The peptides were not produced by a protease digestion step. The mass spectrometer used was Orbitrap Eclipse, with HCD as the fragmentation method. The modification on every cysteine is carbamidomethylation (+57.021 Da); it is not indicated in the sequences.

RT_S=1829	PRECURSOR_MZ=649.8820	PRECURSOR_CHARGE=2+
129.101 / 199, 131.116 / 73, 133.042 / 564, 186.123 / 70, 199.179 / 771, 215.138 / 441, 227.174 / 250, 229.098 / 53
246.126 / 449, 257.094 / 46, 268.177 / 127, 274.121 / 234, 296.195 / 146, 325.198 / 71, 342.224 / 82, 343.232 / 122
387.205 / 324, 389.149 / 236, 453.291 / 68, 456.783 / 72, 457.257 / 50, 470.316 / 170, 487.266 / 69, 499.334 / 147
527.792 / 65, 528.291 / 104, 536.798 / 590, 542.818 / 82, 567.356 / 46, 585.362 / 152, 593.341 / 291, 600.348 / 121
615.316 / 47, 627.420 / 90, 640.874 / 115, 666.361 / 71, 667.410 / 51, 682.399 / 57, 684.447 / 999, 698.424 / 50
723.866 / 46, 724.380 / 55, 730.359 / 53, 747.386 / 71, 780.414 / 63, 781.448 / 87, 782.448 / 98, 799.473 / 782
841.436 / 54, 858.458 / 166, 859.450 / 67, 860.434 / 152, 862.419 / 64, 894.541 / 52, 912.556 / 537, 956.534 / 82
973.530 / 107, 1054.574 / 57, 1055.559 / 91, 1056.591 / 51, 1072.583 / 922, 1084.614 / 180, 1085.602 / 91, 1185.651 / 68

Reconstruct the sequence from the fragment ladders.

Charge 2+ and m/z 649.8820 put the neutral mass of the precursor at 1297.749 Da.

The y ladder begins at 19.018 (water plus a proton) and is read from the C-terminus:
y2 215.138: +196.120 = a gap that fits P + V (order open)
y3 343.232: +128.094 = K
y4 499.334: +156.102 = R
y5 627.420: +128.086 = K
y6 684.447: +57.027 = G
y7 799.473: +115.026 = D
y8 912.556: +113.083 = L/I
y9 1072.583: +160.027 = C(+57.02)
MH+ exceeds the last y ion by 226.17, corresponding to a mass that would fit L/I + L/I

The b series is read from the N-terminus and starts from a proton (1.007):
b2 227.174: +226.167 = a mass that would fit L/I + L/I
b3 387.205: +160.031 = C(+57.02)
b5 615.316: +228.111 = a gap that fits D + L/I, or E + V, or M + P (order open)
b? 956.534: +341.218 = an unassigned stretch
b? 1084.614: +128.080 = K
The whole peptide (MH+ - H2O) lies 196.13 above the last b ion, matching a gap that fits P + V (order open)

What the steps support is <226.167>CLDGKRK<196.120>; they leave the rest open. L = Leu or Ile.

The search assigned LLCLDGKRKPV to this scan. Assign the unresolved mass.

The gap of 226.167 is LL, calculated 226.168.
The gap of 196.120 is PV, calculated 196.121.
Total: 1297.754 Da calculated, 1297.749 Da from the precursor.

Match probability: 99%
Interpreted peaks: y6 at 684.447, y9 at 1072.583, y7 at 799.473, a2 at 199.179, y9 2+ at 536.798, imm C(cam) at 133.042, y8 at 912.556, int(LC-CO) at 246.126, y2 at 215.138, b3 at 387.205, y10 2+ at 593.341, b2 at 227.174, int(CLD) at 389.149, int(LC) at 274.121, b9 at 1084.614, int(GKRK) at 470.316, y4 at 499.334, y3 at 343.232, p-H2O 2+ at 640.874, y9-NH3 2+ at 528.291, y7-NH3 at 782.448, y9-NH3 at 1055.559, y5 at 627.420, int(GKR) at 342.224, b8 at 956.534, b9 2+ at 542.818, y8 2+ at 456.783, int(GK) at 186.123, y9-H2O 2+ at 527.792, y9-H2O at 1054.574, y8-H2O at 894.541, b5 at 615.316